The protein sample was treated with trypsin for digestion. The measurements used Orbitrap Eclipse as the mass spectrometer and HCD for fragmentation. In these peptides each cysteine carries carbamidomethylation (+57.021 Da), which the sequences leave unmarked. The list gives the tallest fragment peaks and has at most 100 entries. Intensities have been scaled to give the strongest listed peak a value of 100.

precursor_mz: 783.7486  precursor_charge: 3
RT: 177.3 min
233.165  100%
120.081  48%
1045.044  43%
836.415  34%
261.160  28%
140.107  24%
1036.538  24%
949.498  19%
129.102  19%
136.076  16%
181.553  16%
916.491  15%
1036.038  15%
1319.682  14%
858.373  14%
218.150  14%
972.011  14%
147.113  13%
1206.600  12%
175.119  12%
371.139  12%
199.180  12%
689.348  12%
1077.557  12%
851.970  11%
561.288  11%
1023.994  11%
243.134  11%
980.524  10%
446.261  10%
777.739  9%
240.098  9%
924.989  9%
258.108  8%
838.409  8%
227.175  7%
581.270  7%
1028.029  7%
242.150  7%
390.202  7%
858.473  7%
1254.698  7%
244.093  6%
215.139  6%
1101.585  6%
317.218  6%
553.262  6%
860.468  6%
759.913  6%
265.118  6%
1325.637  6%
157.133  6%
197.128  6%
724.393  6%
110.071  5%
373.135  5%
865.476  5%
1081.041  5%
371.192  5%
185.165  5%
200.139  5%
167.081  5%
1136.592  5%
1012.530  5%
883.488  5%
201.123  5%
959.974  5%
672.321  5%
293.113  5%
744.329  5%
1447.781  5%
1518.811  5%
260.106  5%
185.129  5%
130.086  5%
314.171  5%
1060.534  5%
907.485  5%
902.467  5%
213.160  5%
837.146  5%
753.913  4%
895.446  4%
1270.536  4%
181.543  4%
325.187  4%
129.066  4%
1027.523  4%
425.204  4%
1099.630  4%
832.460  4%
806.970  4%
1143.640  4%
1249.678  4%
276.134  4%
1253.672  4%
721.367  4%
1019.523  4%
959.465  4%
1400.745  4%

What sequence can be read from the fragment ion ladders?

At charge 3+, a precursor m/z of 783.7486 gives a neutral mass of 2348.224 Da.

y-ion series, C-terminus onward, starting at 19.018 (water plus a proton):
y1 147.113: +128.095 = K
y2 218.150: +71.037 = A
y3 317.218: +99.068 = V
y4 446.261: +129.043 = E
y5 561.288: +115.027 = D
y6 689.348: +128.060 = Q
y7 836.415: +147.067 = F
y8 949.498: +113.083 = L/I
y9 1077.557: +128.059 = Q
y10 1206.600: +129.043 = E
y11 1319.682: +113.082 = L/I
y12 1447.781: +128.099 = K
y13 1518.811: +71.030 = A
Whole peptide (MH+) minus the last y ion: 830.42 = a gap (residues unknown)

b-ion series, N-terminus onward, starting at 1.007 (a proton):
b2 261.160: +260.153 = maybe F + L/I; order not shown
b3 390.202: +129.042 = E
b(n) 902.467: +512.265 = a gap (residues unknown)
b(n) 1143.640: +241.173 = maybe K + L/I; order not shown
b(n) 1400.745: +257.105 = maybe A + W, or E + Q; order not shown

Between the cleavages of b 390.202 and y 1518.811, by the precursor mass: 441.23 = a gap (residues unknown)

These steps get as far as {260.153}E{441.23}AKLEQLFQDEVAK, leaving the gaps open. Leu and Ile weigh the same, so both are written L.

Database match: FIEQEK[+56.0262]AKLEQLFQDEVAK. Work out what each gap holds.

The gap of 260.153 is FI, calculated 260.152.
The gap of 441.23 is QEK[+56.0262], calculated 441.222.
The whole peptide comes to 2348.226 Da, against 2348.224 measured.

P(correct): 90%
Matched peaks:
120.081,immonium F
129.102,y1-18
130.086,y1-17
147.113,y1
200.139,y2-18
201.123,y2-17
215.139,internal IE-28
218.150,y2
233.165,a2
240.098,internal EQ-18
242.150,internal QL
243.134,internal IE
244.093,internal QD
258.108,internal EQ
261.160,b2
276.134,internal FQ
314.171,internal EK[+56.0262]
317.218,y3
371.192,internal IEQ
373.135,internal QDE
390.202,b3
446.261,y4
561.288,y5
672.321,y6-17
689.348,y6
724.393,y12^2+
759.913,y13^2+
777.739,parent-18^3+
836.415,y7
851.970,y14^2+
902.467,b7
907.485,y15-18^2+
916.491,y15^2+
949.498,y8
972.011,y16-17^2+
980.524,y16^2+
1036.038,y17-18^2+
1036.538,y17-17^2+
1045.044,y17^2+
1060.534,y9-17
1077.557,y9
1101.585,y18^2+
1143.640,b9
1206.600,y10
1319.682,y11
1400.745,b11
1447.781,y12
1518.811,y13